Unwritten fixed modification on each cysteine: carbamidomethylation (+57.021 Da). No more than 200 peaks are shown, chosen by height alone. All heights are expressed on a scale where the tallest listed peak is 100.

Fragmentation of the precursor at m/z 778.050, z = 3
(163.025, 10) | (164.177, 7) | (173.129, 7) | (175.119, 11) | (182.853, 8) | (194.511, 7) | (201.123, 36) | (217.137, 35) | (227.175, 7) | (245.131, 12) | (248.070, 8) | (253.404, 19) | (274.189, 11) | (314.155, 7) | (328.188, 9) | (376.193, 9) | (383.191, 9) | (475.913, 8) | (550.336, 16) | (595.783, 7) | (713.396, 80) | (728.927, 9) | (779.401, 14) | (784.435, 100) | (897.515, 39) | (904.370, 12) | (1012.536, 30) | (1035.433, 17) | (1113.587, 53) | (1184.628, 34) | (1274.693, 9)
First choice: MLSCLSPDMLATDLAYYLVR
Confidence: 0.99
Mods: only the fixed ones | Calculated monoisotopic mass: 2331.1313 Da | Share of listed intensity explained: 78% | Backbone bonds with an ion: 11 of 19 | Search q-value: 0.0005 | Precursor neutral mass: 2331.128 Da
Matched peaks: internal-LS-CO = 173.129; y1 = 175.119; internal-LS = 201.123; a2 = 217.137; b2 = 245.131; internal-SC = 248.070; y2 = 274.189; b3-H2O = 314.155; y4 = 550.336; y5 = 713.396; y6 = 784.435; y7 = 897.515; y8 = 1012.536; b9 = 1035.433; y9 = 1113.587; y10 = 1184.628

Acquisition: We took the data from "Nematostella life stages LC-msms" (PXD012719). Sample source (organism): Nematostella vectensis. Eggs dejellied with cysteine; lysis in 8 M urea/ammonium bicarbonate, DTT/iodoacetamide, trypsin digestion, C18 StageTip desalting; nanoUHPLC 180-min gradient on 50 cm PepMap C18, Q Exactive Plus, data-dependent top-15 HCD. The digestion used trypsin. Processing: isotope clusters collapsed and converted to charge 1; other peaks left as measured.